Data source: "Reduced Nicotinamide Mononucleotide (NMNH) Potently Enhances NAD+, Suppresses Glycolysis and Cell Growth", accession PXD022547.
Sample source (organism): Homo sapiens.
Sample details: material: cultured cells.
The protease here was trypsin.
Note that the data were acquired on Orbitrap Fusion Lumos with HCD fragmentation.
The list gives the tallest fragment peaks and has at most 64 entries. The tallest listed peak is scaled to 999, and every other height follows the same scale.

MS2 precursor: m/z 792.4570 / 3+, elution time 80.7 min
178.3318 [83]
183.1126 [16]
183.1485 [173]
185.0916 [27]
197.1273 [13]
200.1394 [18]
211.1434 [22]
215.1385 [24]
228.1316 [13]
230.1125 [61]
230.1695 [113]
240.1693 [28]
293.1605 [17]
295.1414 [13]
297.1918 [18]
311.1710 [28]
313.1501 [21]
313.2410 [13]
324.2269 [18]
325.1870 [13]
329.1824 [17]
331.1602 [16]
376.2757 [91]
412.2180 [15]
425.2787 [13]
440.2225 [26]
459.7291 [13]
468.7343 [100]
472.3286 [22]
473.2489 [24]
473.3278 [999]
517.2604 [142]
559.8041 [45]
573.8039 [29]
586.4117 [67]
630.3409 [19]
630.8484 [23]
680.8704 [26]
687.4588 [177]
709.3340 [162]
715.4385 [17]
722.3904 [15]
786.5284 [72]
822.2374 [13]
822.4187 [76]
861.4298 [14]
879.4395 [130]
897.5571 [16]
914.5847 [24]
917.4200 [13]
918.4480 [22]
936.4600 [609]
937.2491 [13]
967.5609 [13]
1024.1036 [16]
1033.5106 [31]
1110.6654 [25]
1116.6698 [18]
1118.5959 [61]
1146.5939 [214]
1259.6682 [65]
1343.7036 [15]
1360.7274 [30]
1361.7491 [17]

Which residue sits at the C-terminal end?
K = lysine.

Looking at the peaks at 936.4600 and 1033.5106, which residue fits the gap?
Observed difference: 97.0506. Matching residue: proline (P). Residue mass: 97.0528.

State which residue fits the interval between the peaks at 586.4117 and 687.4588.
Measured gap 101.0471 versus residue mass 101.0477: a match to threonine (T).

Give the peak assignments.
mz,ion
183.15,internal-PI-28
197.13,internal-IT-18
200.14,internal-QV-28
211.14,internal-PI
215.14,internal-IT
228.13,internal-QV
230.11,internal-TQ
230.17,cleaved tag
311.17,internal-TQV-18
313.15,internal-TTQ-18
324.23,internal-PII
325.19,internal-LGGP
329.18,internal-TQV
331.16,internal-TTQ
376.28,y1
473.33,y2
586.41,y3
687.46,y4
709.33,b5
786.53,y5
822.42,b6
861.43,b7-18
879.44,b7
897.56,y6-17
914.58,y6
918.45,b8-18
936.46,b8
1033.51,b9
1118.60,a10
1146.59,b10
1360.73,b12

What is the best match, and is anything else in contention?
- [TMT6plex]-GSYGDLGGPIITTQVTIPK[TMT6plex] [99%]

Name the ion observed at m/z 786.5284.
That's y5 at m/z 786.5284, in other words the last 5 residues (VTIPK), charge 1+.

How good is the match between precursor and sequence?
Compared with the calculated m/z (792.4577), the error amounts to -0.9 ppm.

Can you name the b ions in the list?
b5, b6, b7, b8, b9, b10 and b12.